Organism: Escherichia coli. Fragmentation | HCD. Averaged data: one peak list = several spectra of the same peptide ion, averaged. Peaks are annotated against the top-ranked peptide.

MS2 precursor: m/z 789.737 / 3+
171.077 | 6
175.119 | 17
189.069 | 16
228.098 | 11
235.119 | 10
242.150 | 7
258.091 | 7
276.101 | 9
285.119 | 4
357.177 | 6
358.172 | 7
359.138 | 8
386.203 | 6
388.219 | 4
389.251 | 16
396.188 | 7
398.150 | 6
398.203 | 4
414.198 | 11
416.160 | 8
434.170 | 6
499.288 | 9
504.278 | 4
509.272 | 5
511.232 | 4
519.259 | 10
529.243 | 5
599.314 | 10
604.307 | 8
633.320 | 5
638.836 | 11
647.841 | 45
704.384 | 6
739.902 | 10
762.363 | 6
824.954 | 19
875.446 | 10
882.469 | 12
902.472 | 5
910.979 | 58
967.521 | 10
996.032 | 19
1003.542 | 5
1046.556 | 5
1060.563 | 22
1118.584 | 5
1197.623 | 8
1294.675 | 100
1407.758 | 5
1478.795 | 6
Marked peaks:
m/z 1294.675: y11
m/z 910.979: y17^2
m/z 647.841: y11^2
m/z 1060.563: y9
m/z 824.954: y15^2
m/z 996.032: y19^2
m/z 175.119: y1
m/z 389.251: y3
m/z 189.069: b2
m/z 882.469: y16^2
m/z 638.836: y11-18^2
m/z 875.446: y7
m/z 599.314: y10^2
m/z 235.119: PH internal
m/z 739.902: y13^2
m/z 967.521: y18^2
m/z 276.101: b3
m/z 416.160: b5-18
m/z 1197.623: y10
m/z 359.138: b4-18
m/z 242.150: GIA internal
m/z 258.091: b3-18
m/z 704.384: y12^2
m/z 434.170: b5
m/z 357.177: N[Deamidated]GIA internal
m/z 1478.795: y13
m/z 762.363: y6
m/z 633.320: y5
m/z 1118.584: y22^2
m/z 529.243: b6-18
m/z 1046.556: y20^2
m/z 1407.758: y12
m/z 1003.542: y8
m/z 902.472: y17-17^2
m/z 504.278: y4
Ranked matches:
* MGSTGIGN[Deamidated]GIAIPHGKLEEDTLR (confidence 0.99)
Modified residues: deamidation on N8
Molecular formula: C100H167N29O35S
Intensity explained: 83%
Bond coverage: 20 of 22
Protein: Nitrogen regulatory protein (ptsN, P69829)
Position in protein: 60-82